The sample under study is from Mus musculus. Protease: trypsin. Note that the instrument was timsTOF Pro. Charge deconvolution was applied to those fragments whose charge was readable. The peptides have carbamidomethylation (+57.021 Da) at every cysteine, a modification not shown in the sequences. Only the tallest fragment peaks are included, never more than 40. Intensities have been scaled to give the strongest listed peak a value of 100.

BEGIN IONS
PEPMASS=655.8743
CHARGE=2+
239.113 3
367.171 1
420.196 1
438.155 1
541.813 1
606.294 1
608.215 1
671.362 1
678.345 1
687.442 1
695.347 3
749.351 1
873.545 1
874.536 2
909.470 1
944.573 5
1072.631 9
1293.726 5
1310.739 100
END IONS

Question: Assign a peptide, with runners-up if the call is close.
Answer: THQASVAK[+86.0368]VVGK (confidence 90%)

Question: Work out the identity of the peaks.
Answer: y(6) (687.442) | y(8) (873.545) | y(9) (944.573) | y(10) (1072.631) | b(2) (239.113) | b(3) (367.171) | b(7) (695.347) | b(8) (909.470) | b(4)-H2O (420.196) | b(6)-H2O (606.294) | precursor (1310.739)

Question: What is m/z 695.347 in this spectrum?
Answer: Peak m/z 695.347 -> b(7): the first 7 residues (THQASVA), charge 1+.

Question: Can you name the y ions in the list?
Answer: y6, y8, y9 and y10.

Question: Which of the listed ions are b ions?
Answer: b2, b3, b7 and b8.